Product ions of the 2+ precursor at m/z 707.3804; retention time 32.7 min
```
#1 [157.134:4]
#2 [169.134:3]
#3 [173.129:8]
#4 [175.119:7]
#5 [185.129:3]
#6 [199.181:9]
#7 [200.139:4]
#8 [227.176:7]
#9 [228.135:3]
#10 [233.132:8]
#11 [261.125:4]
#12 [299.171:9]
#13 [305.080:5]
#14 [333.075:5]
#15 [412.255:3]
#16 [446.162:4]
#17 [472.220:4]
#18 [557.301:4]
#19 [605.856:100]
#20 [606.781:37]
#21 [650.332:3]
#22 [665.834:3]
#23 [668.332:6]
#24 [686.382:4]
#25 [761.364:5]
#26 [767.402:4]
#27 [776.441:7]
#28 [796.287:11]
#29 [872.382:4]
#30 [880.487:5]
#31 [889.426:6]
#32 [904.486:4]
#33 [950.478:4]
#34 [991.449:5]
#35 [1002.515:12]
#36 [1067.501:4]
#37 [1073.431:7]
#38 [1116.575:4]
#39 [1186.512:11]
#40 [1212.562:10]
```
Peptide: ALNILQSTHMASK, very likely, 90%
Modified residues: none; Chemical formula: C60H104N18O19S; Error: +1.2 ppm; Intensity explained: 13%; Observed mass: 1412.746 Da; Residues the ladder does not order: A1-L2, S7-K13
Labelled peaks: 157.134 a2, 185.129 b2, 299.171 b3, 412.255 b4, 761.364 y7, 872.382 y8-NH3, 889.426 y8, 1002.515 y9

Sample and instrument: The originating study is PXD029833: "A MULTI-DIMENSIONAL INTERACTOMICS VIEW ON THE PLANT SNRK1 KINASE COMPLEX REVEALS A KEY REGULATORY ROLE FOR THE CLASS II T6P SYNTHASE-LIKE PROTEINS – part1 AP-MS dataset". The biological source of the sample is Arabidopsis thaliana. The study maps the protein interaction landscape of the plant SnRK1 kinase complex in Arabidopsis. This part holds affinity purification–mass spectrometry runs of GSrhino-tagged SnRK1 subunits and interactors, expressed in cell cultures or seedlings, with some experiments using DSP cross-linking or digitonin. The protein sample was treated with trypsin for digestion.